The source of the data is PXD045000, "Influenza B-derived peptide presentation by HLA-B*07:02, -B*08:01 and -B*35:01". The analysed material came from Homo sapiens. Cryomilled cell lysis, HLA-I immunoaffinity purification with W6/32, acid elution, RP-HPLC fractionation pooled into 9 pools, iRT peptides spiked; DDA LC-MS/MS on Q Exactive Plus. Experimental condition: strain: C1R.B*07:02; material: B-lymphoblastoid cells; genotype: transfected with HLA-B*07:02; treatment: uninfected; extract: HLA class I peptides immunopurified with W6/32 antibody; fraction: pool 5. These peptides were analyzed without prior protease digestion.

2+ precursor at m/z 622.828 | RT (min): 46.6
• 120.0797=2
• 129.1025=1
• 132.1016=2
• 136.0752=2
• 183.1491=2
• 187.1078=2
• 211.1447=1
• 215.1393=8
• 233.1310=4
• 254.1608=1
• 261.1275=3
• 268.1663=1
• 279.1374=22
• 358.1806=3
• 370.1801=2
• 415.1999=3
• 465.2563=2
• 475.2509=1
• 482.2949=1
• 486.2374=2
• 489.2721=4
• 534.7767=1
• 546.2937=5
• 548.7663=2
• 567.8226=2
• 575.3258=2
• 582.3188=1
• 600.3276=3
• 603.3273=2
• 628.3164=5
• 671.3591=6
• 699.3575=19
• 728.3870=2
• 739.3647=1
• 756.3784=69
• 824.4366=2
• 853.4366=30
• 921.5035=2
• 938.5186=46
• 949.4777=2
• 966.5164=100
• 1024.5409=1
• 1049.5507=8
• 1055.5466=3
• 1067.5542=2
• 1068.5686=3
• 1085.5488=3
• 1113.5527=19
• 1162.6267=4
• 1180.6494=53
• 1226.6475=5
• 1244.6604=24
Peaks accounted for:
mz,ion
966.52,b9
756.38,b7
938.52,a9
853.44,b8
279.14,y2
1113.55,b10
699.36,b6
1049.55,b10-CH4SO
215.14,y2-CH4SO
671.36,a6
628.32,b5
546.29,y5
489.27,y4
415.20,internal GPLM(+15.99)
600.33,a5
1085.55,a10
261.13,y2-H2O
358.18,internal PLM(+15.99)
136.08,imm. Y
548.77,b10-NH3^2
132.10,y1
728.39,a7
183.15,internal PL-CO
370.18,b7-NH3^2
465.26,b4
268.17,internal GPL
482.29,y5-CH4SO
1024.54,y10-CH4SO
254.16,b2
211.14,internal PL
475.25,b9-NH3^2
Peptide call: RPPNYAGPLM(+15.99)L
Conf.: 0.99
Modifications: oxidation on M10
Molecular formula: C56H89N15O15S
Theoretical neutral mass: 1243.6383 Da
Protein: Dolichyl-diphosphooligosaccharide--protein glycosyltransferase subunit MAGT1 (MAGT1, Q9H0U3)
Protein positions: 182-192
Precursor neutral mass: 1243.641 Da
Order not shown by the fragments: R1-P2, P3-N4